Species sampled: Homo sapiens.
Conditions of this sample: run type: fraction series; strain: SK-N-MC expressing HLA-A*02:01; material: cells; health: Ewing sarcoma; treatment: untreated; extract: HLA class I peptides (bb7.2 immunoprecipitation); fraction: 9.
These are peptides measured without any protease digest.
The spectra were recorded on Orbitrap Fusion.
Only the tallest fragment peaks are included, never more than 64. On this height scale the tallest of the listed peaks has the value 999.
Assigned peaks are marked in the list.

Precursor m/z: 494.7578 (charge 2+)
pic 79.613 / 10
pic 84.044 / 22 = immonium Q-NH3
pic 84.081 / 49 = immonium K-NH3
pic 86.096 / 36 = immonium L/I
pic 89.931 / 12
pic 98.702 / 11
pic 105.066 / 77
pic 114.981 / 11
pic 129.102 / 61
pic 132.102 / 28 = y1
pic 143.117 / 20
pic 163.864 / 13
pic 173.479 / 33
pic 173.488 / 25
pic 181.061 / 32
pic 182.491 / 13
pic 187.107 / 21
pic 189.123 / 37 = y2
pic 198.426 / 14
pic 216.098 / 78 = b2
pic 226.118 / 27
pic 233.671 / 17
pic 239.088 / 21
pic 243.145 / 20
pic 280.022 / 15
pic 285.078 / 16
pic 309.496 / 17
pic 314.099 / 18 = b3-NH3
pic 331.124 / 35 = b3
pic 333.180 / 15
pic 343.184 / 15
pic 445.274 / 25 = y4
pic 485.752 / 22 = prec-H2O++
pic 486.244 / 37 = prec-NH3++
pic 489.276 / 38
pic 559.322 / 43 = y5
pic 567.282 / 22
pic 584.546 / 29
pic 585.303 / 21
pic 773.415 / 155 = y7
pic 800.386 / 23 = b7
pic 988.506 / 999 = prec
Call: SQDVNKQGL - 0.99
Mods: none
Elemental formula: C40H69N13O16
Cleavages seen: 6 of 8
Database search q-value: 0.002
Protein: Kinetochore protein NDC80 homolog (NDC80, O14777)
Position in protein: 21-29
Species: Homo sapiens
Neutral mass: 987.501 Da